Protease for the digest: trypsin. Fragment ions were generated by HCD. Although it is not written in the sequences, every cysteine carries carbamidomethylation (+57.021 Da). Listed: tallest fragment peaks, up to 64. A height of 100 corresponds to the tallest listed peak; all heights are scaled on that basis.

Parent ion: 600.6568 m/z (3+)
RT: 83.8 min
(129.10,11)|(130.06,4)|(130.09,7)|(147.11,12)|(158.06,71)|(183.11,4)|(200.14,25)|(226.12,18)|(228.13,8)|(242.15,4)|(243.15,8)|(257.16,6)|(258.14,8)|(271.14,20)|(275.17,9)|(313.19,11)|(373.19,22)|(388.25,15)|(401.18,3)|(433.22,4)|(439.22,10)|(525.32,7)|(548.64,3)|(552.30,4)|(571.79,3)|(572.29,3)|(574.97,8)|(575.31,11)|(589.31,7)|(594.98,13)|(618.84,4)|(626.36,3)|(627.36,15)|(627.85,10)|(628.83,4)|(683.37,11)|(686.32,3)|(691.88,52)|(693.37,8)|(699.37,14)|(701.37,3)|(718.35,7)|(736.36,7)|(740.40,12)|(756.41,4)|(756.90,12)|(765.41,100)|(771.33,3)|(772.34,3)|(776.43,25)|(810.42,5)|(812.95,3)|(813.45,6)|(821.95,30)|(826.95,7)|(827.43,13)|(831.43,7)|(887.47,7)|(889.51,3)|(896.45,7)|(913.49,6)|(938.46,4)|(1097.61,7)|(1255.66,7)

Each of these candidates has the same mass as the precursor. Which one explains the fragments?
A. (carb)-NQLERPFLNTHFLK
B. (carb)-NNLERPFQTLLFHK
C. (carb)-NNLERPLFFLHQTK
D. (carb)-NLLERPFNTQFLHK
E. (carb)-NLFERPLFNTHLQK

E - (carb)-NLFERPLFNTHLQK. Matched fragment ions of the b and y series: 5 for A, 6 for B, 5 for C, 9 for D and 16 for E.

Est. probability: 99%
Ion assignments:
- y1, 147.11
- y2, 275.17
- y3, 388.25
- y4, 525.32
- y5, 626.36
- y6, 740.40
- y7, 887.47
- y9, 1097.61
- y10^2+, 627.36
- y11^2+, 691.88
- y12^2+, 765.41
- y13^2+, 821.95
- b1, 158.06
- b2, 271.14
- b7, 913.49
- b13^2+, 827.43
- y1-H2O, 129.10
- y1-NH3, 130.09
- y2-H2O, 257.16
- y2-NH3, 258.14
- y10-NH3^2+, 618.84
- y11-NH3^2+, 683.37
- y12-H2O^2+, 756.41
- y12-NH3^2+, 756.90
- y13-H2O^2+, 812.95
- y13-NH3^2+, 813.45
- b3-NH3, 401.18
- b5-NH3, 686.32
- b7-NH3, 896.45
- a1, 130.06
- a2, 243.15
- prec-NH3^3+, 594.98
- internal LQ, 242.15
- internal FER, 433.22